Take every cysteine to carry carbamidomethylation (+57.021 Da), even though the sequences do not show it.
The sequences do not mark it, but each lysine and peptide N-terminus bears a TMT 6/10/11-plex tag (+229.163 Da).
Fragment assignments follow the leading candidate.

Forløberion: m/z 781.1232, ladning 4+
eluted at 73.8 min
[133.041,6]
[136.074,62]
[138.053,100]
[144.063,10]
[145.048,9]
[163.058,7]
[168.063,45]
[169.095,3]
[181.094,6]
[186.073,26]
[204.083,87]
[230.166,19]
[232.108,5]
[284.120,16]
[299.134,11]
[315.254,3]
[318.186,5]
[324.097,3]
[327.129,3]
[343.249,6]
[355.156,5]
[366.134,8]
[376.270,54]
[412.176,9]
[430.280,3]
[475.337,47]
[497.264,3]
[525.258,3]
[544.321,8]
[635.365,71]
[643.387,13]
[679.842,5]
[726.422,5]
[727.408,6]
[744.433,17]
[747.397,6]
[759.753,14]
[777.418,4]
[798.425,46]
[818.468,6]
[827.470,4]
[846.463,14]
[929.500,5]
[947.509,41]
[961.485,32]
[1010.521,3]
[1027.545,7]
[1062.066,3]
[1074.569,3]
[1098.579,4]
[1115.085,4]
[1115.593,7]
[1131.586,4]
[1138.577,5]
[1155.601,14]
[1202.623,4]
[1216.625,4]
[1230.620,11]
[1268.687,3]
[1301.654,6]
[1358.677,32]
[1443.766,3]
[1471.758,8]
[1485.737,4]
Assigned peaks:
- 376.270: y1
- 475.337: y2
- 635.365: y3
- 318.186: y3^2
- 798.425: y4
- 961.485: y5
- 1074.569: y6
- 1131.586: y7
- 1202.623: y8
- 1485.737: y11
- 343.249: b1
- 430.280: b2
- 544.321: b3
- 643.387: b4
- 744.433: b5
- 1027.545: b8
- 1098.579: b9
- 1155.601: b10
- 1268.687: b11
- 726.422: b5-H2O
- 727.408: b5-NH3
- 1010.521: b8-NH3
- 1138.577: b10-NH3
- 315.254: a1
- 138.053: ox HexNAc fragment
- 144.063: ox HexNAc fragment
- 168.063: ox HexNAc-2H2O
- 186.073: ox HexNAc-H2O
- 204.083: ox HexNAc
- 366.134: ox HexHexNAc
- 1115.085: Y0^2
- 1216.625: Y1^2
- 169.095: internal PA
- 284.120: internal PAD
- 299.134: internal YY-CO
- 324.097: internal YC
- 327.129: internal YY
- 355.156: internal PADA
- 412.176: internal PADAG
- 525.258: internal PADAGI
- 133.041: imm(C(cam))
- 136.074: imm(Y)
- 230.166: tag ion
- 1115.593: Y0^2 13C
Peptide: ISNVTPADAGIYYCVK, glycosylated (about 892 Da of glycan, composition uncertain) (prob. 0.90)
Precursor neutral mass: 3120.464 Da

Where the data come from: The sample derives from Mus musculus. Conditions of this sample: run type: fraction series; material: striatum; mixed conditions: vehicle + L-dopa and sitagliptin + L-dopa; fraction: fraction 07. Enzymatic digestion was performed using trypsin. Fragmentation by HCD; spectra measured on Orbitrap Exploris 240.